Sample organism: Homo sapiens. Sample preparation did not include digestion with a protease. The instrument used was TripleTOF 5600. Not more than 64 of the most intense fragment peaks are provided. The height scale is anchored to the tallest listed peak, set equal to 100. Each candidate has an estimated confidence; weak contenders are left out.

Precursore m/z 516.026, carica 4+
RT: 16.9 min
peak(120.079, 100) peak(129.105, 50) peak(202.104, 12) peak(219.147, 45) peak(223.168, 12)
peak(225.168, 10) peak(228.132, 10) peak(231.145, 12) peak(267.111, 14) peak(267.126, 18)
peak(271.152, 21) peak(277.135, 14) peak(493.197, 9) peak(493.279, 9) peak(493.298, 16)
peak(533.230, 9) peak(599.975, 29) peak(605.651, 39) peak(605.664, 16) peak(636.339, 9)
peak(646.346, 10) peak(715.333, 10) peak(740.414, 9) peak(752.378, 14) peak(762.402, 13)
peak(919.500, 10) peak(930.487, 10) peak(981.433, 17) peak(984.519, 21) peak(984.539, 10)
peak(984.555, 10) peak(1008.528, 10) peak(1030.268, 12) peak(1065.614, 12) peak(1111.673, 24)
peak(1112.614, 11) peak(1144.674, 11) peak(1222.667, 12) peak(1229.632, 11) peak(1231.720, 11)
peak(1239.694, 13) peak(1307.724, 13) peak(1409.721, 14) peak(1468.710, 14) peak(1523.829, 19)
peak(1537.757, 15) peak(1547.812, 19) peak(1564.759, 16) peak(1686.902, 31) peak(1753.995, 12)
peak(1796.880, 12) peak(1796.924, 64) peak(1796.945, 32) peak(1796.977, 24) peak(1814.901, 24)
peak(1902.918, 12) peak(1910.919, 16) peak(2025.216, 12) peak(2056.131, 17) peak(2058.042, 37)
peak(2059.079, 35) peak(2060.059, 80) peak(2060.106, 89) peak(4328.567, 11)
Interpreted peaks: 740.414 [y6]; 984.519 [y8 +PF]; 1239.694 [y10 +RV]; 1523.829 [y12 +FH]; 762.402 [y12^2+]; 1686.902 [y13 +Y]; 1814.901 [y14 +Q]; 605.651 [y14^3+]; 1065.614 [y9-H2O]; 1222.667 [y10-NH3]; 1796.924 [y14-H2O]; 219.147 [a2]; 752.378 [int PFHRVD]; 120.079 [F immonium]
Interpretation: FVQYFHRVPFHRVDTI
Conf.: fairly high, 90%
Modifications: none; Molecular formula: C99H141N27O22; Matched intensity: 31%